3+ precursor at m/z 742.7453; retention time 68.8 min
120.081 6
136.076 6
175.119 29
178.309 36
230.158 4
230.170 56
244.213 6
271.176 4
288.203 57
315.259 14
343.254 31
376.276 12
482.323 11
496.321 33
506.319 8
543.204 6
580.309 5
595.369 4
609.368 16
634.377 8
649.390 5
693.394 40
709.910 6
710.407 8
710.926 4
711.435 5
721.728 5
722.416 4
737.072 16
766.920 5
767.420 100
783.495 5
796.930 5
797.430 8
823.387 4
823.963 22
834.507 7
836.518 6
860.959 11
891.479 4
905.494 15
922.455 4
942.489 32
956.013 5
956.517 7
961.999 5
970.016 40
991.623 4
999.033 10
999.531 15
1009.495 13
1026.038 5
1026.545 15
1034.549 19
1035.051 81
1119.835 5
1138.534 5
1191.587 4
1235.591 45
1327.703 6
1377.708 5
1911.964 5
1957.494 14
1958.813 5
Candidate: [TMT6plex]-IYQK[TMT6plex]PESNDIYELR (99%)
Modified residues: a TMT 6/10/11-plex tag on the N-terminus and a TMT 6/10/11-plex tag on K4
Theoretical neutral mass: 2225.2098 Da
Precursor mass error: +1.9 ppm
Backbone bonds with an ion: 13 of 13
Residues the ladder does not order: none
Peak labels:
120.081 6 ?
136.076 6 immonium Y
175.119 29 y1
178.309 36 ?
230.158 4 ?
230.170 56 whole tag
244.213 6 ?
271.176 4 y2-NH3
288.203 57 y2
315.259 14 a1
343.254 31 b1
376.276 12 ?
482.323 11 ?
496.321 33 b4++
506.319 8 b2
543.204 6 internal PESND
580.309 5 y4
595.369 4 ?
609.368 16 b6++
634.377 8 b3
649.390 5 internal YQK[TMT6plex]
693.394 40 y5
709.910 6 b8++
710.407 8 b8++ isotope
710.926 4 ?
711.435 5 ?
721.728 5 ?
722.416 4 ?
737.072 16 precursor-NH3+++
766.920 5 ?
767.420 100 b9++
783.495 5 ?
796.930 5 y11++
797.430 8 y11++ isotope
823.387 4 ?
823.963 22 b10++
834.507 7 ?
836.518 6 ?
860.959 11 y12++
891.479 4 ?
905.494 15 b11++
922.455 4 y7
942.489 32 y13++
956.013 5 ?
956.517 7 ?
961.999 5 ?
970.016 40 b12++
991.623 4 ?
999.033 10 ?
999.531 15 ?
1009.495 13 y8
1026.038 5 ?
1026.545 15 ?
1034.549 19 ?
1035.051 81 ?
1119.835 5 ?
1138.534 5 y9
1191.587 4 ?
1235.591 45 y10
1327.703 6 ?
1377.708 5 ?
1911.964 5 ?
1957.494 14 ?
1958.813 5 ?

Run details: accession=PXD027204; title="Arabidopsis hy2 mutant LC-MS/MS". The sample was sourced from Arabidopsis thaliana. Protease used: trypsin. Fragment spectra were generated by HCD and measured on Orbitrap Fusion Lumos.